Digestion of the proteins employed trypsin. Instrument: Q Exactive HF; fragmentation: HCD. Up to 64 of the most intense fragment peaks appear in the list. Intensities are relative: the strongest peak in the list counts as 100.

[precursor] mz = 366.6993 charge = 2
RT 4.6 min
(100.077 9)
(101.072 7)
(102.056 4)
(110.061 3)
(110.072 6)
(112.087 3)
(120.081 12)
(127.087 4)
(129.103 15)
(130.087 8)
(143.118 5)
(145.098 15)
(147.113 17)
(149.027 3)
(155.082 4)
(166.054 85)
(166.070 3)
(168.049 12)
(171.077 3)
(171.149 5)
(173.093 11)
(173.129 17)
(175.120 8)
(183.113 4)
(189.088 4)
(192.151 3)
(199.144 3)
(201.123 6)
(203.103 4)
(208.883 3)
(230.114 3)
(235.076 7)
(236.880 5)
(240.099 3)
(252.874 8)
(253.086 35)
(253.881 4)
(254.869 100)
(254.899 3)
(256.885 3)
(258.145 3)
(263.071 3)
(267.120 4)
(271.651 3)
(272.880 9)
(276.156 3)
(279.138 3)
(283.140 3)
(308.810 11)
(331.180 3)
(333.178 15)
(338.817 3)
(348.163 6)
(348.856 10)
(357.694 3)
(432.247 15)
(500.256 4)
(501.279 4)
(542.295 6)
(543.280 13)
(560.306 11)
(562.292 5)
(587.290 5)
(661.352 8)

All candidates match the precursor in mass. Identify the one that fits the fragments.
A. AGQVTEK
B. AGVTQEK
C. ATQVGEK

Candidate C: ATQVGEK. b and y ions matched to peaks: 4 for A, 4 for B and 8 for C.

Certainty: secure
Interpreted peaks:
mz,ion
147.113,y1
129.103,y1-H2O
333.178,y3
432.247,y4
145.098,a2
543.280,y5-NH3
560.306,y5
173.093,b2
130.087,y1-NH3
661.352,y6
101.072,Q immonium
542.295,y5-H2O
102.056,E immonium
155.082,b2-H2O
276.156,y2
271.651,y5-H2O²⁺
283.140,b3-H2O
357.694,precursor-H2O²⁺
258.145,y2-H2O
331.180,y6²⁺